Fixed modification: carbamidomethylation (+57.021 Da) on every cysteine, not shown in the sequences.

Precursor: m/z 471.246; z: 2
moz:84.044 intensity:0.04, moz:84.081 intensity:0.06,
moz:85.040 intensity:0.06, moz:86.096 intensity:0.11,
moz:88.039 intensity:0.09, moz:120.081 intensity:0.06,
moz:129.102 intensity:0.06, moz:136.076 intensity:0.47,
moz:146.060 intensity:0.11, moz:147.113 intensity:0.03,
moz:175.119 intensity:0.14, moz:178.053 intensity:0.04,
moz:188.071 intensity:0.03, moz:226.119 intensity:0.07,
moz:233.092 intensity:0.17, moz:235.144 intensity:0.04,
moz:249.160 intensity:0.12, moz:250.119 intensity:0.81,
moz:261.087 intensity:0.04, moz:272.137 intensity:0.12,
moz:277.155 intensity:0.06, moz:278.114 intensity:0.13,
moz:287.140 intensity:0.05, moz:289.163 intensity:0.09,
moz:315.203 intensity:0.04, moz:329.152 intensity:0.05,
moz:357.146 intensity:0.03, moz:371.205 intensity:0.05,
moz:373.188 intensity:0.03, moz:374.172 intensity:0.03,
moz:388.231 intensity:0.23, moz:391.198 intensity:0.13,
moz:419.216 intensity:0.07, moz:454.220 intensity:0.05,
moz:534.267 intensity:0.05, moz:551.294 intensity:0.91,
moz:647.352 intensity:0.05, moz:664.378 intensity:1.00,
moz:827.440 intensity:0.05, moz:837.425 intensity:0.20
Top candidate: NYLYVNR
Assignment confidence: high
Modifications: none
Chemical formula: C43H64N12O12
Calculated mass: 940.4767 Da
Protein match: 7-hydroxymethyl chlorophyll a reductase, chloroplastic (KIW84_063495, A0A9D4W7U2)
Neutral mass: 940.477 Da
Fragment ions: {"175.119": "y1 +R", "289.163": "y2 +N", "388.231": "y3 +V", "551.294": "y4 +Y", "664.378": "y5 +L", "827.440": "y6 +Y", "278.114": "b2 +NY", "391.198": "b3 +L", "272.137": "y2-NH3", "371.205": "y3-NH3", "534.267": "y4-NH3", "647.352": "y5-NH3", "261.087": "b2-NH3", "373.188": "b3-H2O", "374.172": "b3-NH3", "250.119": "a2", "249.160": "internal-YL-CO", "277.155": "internal-YL", "86.096": "imm L/I", "136.076": "imm Y"}

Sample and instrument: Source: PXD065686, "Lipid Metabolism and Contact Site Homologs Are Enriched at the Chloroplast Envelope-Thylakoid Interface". Source organism: Lathyrus oleraceus. Recorded for this sample: material: chloroplast membrane fraction; extract: sucrose gradient membrane fraction, in-gel tryptic digest. For digestion, trypsin was used. Source instrument: Orbitrap Eclipse.